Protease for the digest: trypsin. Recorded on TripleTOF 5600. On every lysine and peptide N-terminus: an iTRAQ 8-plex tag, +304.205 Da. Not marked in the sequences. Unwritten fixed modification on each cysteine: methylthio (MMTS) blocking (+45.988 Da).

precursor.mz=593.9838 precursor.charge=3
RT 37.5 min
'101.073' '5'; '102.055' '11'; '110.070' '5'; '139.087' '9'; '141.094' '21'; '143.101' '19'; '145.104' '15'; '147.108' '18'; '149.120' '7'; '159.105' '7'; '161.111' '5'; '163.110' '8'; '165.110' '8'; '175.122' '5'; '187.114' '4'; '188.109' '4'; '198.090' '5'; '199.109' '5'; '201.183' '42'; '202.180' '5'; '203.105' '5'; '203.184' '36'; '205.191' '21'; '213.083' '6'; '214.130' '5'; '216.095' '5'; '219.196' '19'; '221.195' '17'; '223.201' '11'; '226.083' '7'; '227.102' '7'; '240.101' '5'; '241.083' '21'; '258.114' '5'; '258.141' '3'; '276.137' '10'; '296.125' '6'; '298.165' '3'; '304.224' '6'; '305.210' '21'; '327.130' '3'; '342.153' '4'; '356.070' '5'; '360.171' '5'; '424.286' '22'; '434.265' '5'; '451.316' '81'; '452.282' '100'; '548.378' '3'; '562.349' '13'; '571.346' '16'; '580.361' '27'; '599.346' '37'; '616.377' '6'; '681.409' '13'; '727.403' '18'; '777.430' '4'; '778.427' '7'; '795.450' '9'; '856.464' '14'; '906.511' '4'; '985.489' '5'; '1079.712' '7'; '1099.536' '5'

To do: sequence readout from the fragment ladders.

In neutral form, the 3+ precursor at m/z 593.9838 has a mass of 1778.930 Da.

y ions in order from the C-terminus, measured from water plus a proton (19.018):
y1 451.316: +432.298 = K(+304.21)
y2 580.361: +129.045 = E
y3 681.409: +101.048 = T
y4 795.450: +114.041 = N
Beyond the last y ion, up to the whole peptide (MH+): 984.49 = an unread stretch

b-ion series, N-terminus onward, starting at 1.007 (a proton):
b1 452.282: +451.275 = F with the terminal +304.21
b2 599.346: +147.064 = F
b3 727.403: +128.057 = Q
b4 856.464: +129.061 = E
b5 985.489: +129.025 = E
b6 1099.536: +114.047 = N
Gap between the last b ion and the whole peptide (MH+, less water): 662.39 = an unread stretch

Record: peptide FFQEENTEK, matched; mass 1778.930 Da, calculated.

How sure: firm, 99%
Fragment assignments: imm E = 102.055, int FQ = 276.137, tag ion = 305.210, a1 = 424.286, y1 = 451.316, b1 = 452.282, y2-H2O = 562.349, a2 = 571.346, y2 = 580.361, b2 = 599.346, y3 = 681.409, b3 = 727.403, y4-H2O = 777.430, y4-NH3 = 778.427, y4 = 795.450, b4 = 856.464, b5 = 985.489, b6 = 1099.536